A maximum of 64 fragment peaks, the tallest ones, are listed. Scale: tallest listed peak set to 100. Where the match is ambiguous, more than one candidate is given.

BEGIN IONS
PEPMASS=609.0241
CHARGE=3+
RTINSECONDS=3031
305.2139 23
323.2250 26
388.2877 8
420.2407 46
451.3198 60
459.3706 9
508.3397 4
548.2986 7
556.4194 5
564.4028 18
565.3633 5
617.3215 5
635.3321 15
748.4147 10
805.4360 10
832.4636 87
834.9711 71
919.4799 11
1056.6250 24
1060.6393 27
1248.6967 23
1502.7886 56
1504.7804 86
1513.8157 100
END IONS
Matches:
- [TMTpro]-DQSLGNWRIK[TMTpro]: 0.99
Modifications: a TMTpro tag on the N-terminus and a TMTpro tag on K10; Molecular formula: C69[13C]14H135N19[15N]4O22; Calculated monoisotopic mass: 1824.0503 Da; Error: +0.1 ppm; Backbone bonds with an ion: 8 of 9; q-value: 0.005; Organism: Homo sapiens; Precursor neutral mass: 1824.050 Da; Residues whose order the peaks leave open: W7-R8
Fragment ions:
y1: 451.3198
y2: 564.4028
b1: 420.2407
b2: 548.2986
b3: 635.3321
b4: 748.4147
b5: 805.4360
b6: 919.4799
b3-H2O: 617.3215
tag ion: 305.2139

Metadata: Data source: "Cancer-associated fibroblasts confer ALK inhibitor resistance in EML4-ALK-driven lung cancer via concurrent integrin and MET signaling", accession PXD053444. The sample was obtained from Homo sapiens. The sample: run type: fraction series; extract: whole proteome (no phospho-enrichment); tmt channels: vehicle (DMSO) or ALK inhibitor (AL1), monoculture or coculture with fibroblasts, 4 replicates each; fraction: 22. Enzyme: trypsin. Measurements were performed with Q Exactive as the instrument.